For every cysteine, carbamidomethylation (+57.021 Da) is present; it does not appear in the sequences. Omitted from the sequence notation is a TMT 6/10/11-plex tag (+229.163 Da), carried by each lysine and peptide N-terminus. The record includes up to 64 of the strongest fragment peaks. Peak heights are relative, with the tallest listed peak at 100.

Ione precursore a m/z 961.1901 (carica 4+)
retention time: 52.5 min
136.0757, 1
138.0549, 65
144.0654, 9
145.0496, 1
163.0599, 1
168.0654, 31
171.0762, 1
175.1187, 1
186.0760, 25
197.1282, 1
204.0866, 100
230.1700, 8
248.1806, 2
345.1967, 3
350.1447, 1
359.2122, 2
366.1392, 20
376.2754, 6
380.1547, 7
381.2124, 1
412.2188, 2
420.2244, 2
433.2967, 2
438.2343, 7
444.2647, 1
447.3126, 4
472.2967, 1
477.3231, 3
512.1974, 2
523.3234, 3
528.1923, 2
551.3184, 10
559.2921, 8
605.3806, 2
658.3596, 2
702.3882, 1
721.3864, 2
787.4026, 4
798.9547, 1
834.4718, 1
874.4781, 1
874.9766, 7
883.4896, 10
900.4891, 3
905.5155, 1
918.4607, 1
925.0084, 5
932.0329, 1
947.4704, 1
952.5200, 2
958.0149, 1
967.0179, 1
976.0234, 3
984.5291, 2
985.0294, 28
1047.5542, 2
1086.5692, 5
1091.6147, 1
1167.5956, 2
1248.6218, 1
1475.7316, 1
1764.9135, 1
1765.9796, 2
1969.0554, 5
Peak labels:
y1 376.2754
y2 477.3231
y3 605.3806
b1 345.1967
b2 444.2647
b3 559.2921
b4 658.3596
b5 787.4026
b6 900.4891
b7 1047.5542
HexNAc fragment 138.0549
HexNAc fragment 144.0654
HexNAc-2H2O 168.0654
HexNAc-H2O 186.0760
HexNAc 204.0866
HexHexNAc 366.1392
Hex2HexNAc 528.1923
Y0^2 883.4896
Y1^2 985.0294
Y2^2 1086.5692
Y3^2 1167.5956
Y4^2 1248.6218
Y0 1765.9796
Y1 1969.0554
whole tag 230.1700
Plausible peptides:
1) DVDVELFNQTK with an N-glycan of about 2076 Da, composition not settled, 0.90
Observed mass: 3840.731 Da

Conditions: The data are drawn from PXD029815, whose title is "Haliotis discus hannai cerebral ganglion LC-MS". Source organism: Haliotis discus hannai. The proteins were cleaved with trypsin. The instrument in this experiment was LTQ FT; ions were fragmented by HCD.